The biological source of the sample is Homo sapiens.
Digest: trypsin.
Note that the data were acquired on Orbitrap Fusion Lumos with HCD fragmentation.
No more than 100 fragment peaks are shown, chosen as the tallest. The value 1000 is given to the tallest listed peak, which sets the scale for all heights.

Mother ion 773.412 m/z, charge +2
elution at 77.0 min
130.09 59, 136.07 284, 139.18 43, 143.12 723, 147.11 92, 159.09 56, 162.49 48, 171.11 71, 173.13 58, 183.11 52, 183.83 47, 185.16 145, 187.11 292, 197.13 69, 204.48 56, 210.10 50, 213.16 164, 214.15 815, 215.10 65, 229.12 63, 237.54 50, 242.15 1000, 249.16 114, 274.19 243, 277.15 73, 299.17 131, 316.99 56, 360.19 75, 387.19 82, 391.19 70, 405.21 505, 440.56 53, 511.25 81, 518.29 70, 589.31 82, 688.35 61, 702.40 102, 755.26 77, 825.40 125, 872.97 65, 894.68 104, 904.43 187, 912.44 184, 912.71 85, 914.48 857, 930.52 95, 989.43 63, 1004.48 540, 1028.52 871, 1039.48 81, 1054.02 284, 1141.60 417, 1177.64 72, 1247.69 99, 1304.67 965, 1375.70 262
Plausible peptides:
* [Carbamidomethyl]-LAYINPDLALEEK - 85%
Mods: carbamidomethylation on the N-terminus; Monoisotopic mass: 1544.8086 Da; Matched intensity: 63%; Backbone bonds with an ion: 8 of 12; Precursor neutral mass: 1544.809 Da
What each peak is: b2 at 242.15, y11 at 1304.67, y9 at 1028.52, y8 at 914.48, a2 at 214.15, a1 at 143.12, b3 at 405.21, immonium Y at 136.07, y12 at 1375.70, YI-28 internal at 249.16, y6 at 702.40, y1 at 147.11, y5 at 589.31, y3-18 at 387.19, YI internal at 277.15, b1 at 171.11, b4 at 518.29, YIN internal at 391.19, DL internal at 229.12, y12^2 at 688.35, y1-17 at 130.09